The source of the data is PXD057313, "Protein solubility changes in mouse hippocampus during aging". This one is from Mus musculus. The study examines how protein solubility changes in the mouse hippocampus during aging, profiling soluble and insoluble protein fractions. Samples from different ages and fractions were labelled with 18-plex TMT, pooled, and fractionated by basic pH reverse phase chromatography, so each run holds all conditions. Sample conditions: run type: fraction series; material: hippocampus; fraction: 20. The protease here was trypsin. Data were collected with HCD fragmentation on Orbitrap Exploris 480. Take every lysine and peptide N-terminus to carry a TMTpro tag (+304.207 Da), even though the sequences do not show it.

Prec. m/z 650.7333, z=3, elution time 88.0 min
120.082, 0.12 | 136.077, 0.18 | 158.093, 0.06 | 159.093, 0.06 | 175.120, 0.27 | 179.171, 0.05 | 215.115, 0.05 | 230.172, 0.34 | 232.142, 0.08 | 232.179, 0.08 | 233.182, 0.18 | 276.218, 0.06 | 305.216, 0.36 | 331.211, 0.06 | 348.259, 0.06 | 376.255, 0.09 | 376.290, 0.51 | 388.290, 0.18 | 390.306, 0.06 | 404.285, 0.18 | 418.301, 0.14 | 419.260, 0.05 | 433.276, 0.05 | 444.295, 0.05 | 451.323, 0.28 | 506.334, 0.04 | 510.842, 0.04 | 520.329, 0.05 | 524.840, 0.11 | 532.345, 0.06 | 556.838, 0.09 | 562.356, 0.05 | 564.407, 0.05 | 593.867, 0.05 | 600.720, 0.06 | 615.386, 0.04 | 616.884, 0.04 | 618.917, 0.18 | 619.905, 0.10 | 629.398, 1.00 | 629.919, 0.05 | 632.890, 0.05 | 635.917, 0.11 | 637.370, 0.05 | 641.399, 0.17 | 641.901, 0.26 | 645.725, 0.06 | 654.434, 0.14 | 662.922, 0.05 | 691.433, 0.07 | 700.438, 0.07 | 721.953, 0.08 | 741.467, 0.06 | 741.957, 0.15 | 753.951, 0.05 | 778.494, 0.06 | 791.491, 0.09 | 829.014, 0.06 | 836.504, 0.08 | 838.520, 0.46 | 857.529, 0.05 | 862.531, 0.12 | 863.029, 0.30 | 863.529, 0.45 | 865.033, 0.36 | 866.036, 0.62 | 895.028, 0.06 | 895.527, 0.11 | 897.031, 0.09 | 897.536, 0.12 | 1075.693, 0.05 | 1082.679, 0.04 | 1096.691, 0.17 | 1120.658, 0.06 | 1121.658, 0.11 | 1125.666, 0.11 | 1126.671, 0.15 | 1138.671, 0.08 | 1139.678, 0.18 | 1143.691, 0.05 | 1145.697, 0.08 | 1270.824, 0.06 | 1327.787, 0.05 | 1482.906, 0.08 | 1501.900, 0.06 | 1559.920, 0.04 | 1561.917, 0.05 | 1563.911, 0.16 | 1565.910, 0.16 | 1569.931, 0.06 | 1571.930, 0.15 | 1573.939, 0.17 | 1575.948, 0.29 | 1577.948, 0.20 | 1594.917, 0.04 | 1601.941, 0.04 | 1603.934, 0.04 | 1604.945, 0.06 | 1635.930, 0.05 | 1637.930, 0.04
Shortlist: {"VM(ox)EKPSPLLVGR": "99%"}
Mods: oxidation on M2
Formula: C75[13C]14H154N18[15N]4O23S
Monoisotopic mass: 1949.1629 Da
Precursor mass error: +7.8 ppm
Ion assignments: 175.12 -> y1; 232.14 -> y2; 331.21 -> y3; 444.30 -> y4; 654.43 -> y6; 741.47 -> y7; 838.52 -> y8; 1270.82 -> y9; 635.92 -> y9++; 700.44 -> y10++; 404.29 -> b1; 556.84 -> b4++; 753.95 -> b8++; 158.09 -> y1-NH3; 215.12 -> y2-NH3; 691.43 -> y10-H2O++; 1482.91 -> y11-CH4SO; 376.29 -> a1; 629.40 -> prec-CH4SO+++; 305.22 -> whole tag